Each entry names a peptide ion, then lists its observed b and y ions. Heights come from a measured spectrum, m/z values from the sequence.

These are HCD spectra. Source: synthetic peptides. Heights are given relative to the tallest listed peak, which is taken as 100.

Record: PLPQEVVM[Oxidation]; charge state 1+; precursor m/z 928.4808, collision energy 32
166.053, 26 "y1"
211.144, 18 "b2"
265.122, 27 "y2"
308.197, 3 "b3"
364.190, 7 "y3"
436.255, 13 "b4"
493.233, 11 "y4"
565.298, 46 "b5"
621.291, 3 "y5"
664.366, 42 "b6"
718.344, 100 "y6"
763.435, 16 "b7"
831.428, 6 "y7"

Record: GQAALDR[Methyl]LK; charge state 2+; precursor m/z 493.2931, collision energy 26
147.113, 7 "y1"
186.087, 68 "b2"
257.124, 38 "b3"
260.197, 2 "y2"
328.162, 11 "b4"
329.716, 3 "y5^2"
365.235, 9 "y6^2"
400.753, 48 "y7^2"
430.314, 16 "y3"
441.246, 3 "b5"
464.782, 10 "y8^2"
545.341, 24 "y4"
556.273, 2 "b6"
658.425, 45 "y5"
726.389, 4 "b7"
729.462, 61 "y6"
800.499, 100 "y7"
839.473, 8 "b8"

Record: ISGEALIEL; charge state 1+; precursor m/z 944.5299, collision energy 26
261.145, 3 "y2"
374.229, 4 "y3"
387.187, 6 "b4"
458.225, 56 "b5"
487.313, 4 "y4"
571.309, 100 "b6"
684.393, 46 "b7"
813.435, 37 "b8"
831.446, 4 "y8"

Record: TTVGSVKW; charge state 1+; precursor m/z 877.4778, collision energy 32
203.103, 17 "b2"
333.192, 100 "y2"
359.193, 15 "b4"
432.261, 24 "y3"
446.225, 21 "b5"
519.293, 8 "y4"
545.293, 11 "b6"
576.314, 24 "y5"
673.388, 5 "b7"
675.382, 17 "y6"

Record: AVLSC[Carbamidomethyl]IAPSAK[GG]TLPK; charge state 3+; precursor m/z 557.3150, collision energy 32
147.113, 4 "y1"
171.113, 40 "b2"
244.166, 26 "y2"
284.197, 6 "b3"
357.250, 4 "y3"
371.229, 2 "b4"
458.297, 7 "y4"
478.282, 40 "y8^2"
513.801, 10 "y9^2"
531.260, 5 "b5"
570.343, 1 "y10^2"
644.344, 3 "b6"
650.358, 5 "y11^2"
693.874, 4 "y12^2"
700.435, 6 "y5"
750.416, 3 "y13^2"
771.472, 7 "y6"
858.504, 10 "y7"
955.557, 100 "y8"
1026.594, 43 "y9"
1139.678, 10 "y10"
1299.709, 2 "y11"

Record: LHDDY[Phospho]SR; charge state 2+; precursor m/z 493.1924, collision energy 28
175.119, 2 "y1"
251.150, 35 "b2"
366.177, 4 "b3"
436.650, 100 "y6^2"
505.181, 5 "y3"
620.208, 11 "y4"
735.234, 75 "y5"
872.293, 2 "y6"

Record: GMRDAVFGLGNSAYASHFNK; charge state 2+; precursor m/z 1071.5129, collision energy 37
147.113, 32 "y1"
261.156, 73 "y2"
345.170, 14 "b3"
408.224, 100 "y3"
460.197, 58 "b4"
531.234, 23 "b5"
545.283, 66 "y4"
603.290, 37 "b12^2"
630.303, 69 "b6"
632.315, 36 "y5"
703.352, 27 "y6"
777.371, 60 "b7"
834.393, 40 "b8"
947.477, 48 "b9"
1004.498, 28 "b10"
1118.541, 43 "b11"
1439.674, 38 "b14"
1510.711, 50 "b15"
1512.723, 21 "y14"
1597.743, 98 "b16"